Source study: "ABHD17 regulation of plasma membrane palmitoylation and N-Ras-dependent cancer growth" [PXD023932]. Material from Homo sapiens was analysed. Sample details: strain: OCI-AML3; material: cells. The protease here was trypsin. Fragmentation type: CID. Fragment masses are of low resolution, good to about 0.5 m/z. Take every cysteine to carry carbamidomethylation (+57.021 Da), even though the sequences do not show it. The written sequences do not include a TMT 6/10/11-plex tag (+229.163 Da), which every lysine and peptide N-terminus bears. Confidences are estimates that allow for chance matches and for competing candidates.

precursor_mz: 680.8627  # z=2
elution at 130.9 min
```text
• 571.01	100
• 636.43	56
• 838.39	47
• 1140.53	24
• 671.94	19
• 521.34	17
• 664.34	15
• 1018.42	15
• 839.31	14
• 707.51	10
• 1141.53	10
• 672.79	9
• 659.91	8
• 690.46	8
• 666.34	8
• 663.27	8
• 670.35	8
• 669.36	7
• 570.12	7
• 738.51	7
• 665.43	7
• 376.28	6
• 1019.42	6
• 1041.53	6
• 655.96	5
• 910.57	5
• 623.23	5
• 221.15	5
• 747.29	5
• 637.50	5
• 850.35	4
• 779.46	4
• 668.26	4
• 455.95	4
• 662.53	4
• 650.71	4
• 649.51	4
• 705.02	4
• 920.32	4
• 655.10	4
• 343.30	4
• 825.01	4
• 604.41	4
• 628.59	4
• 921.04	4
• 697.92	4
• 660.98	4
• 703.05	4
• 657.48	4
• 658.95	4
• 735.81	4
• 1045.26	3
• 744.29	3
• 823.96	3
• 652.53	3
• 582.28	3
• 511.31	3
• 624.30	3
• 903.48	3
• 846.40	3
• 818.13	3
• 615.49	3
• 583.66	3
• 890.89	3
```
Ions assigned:
ion	m/z
y2	221.15
y6	623.23
y9	850.35
y11	1018.42
b1	343.30
b3	511.31
b4	582.28
b6	738.51
b8	910.57
b9	1041.53
b10	1140.53
y10-H2O	903.48
precursor-H2O^2	671.94
y11 M+1	1019.42
b10 M+1	1141.53
Candidate peptides: {"LPAAGVGDMVMA": 0.90}
Molecular formula: C56[13C]4H102N13[15N]O17S2
Calculated mass: 1359.7093 Da
Bond coverage: 7 of 11
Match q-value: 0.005
Protein: Large ribosomal subunit protein uL14 (RPL23, P62829)
Position in protein: 52-63
Taxon: Homo sapiens
Measured neutral mass: 1359.711 Da
Peptide ends: one end was not made by the enzyme
Residues whose order the peaks leave open: P2-A3, G5-V6, G7-D8, M11-A12